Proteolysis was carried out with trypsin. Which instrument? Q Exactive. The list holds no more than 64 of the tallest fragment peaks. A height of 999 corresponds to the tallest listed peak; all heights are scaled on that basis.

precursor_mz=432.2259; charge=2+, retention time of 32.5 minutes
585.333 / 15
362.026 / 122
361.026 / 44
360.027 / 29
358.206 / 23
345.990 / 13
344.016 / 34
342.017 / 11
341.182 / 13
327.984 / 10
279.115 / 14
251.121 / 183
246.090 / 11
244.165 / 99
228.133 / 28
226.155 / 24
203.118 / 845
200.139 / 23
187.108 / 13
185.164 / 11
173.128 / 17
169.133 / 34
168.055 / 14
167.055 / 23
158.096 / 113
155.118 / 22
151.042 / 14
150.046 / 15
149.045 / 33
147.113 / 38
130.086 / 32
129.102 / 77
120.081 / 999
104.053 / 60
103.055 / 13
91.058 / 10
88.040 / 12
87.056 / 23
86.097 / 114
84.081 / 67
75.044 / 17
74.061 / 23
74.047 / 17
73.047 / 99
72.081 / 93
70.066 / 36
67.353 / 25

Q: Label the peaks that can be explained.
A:
y1 147.113
y2 244.165
y3 358.206
y5 585.333
b2 279.115
y1-H2O 129.102
y1-NH3 130.086
y2-H2O 226.155
y3-NH3 341.182
a2 251.121
int. NI-CO 200.139
int. NI 228.133
int. MN 246.090
imm P 70.066
imm K-NH3 84.081
imm L/I 86.097
imm N 87.056
imm M 104.053
imm F 120.081

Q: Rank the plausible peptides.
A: FMNINPK
Reliability: 0.95
Runners-up: -

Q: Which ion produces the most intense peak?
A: m/z 120.081 is labelled imm F, which refers to the immonium ion of phenylalanine.

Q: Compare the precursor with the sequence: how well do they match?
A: The calculated m/z is 432.2258, so the error is +0.2 ppm.

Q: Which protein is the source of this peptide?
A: Transketolase (tkt, A0A0B6ALW7), residues 46 to 52.

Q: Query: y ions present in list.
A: y1, y2, y3 and y5.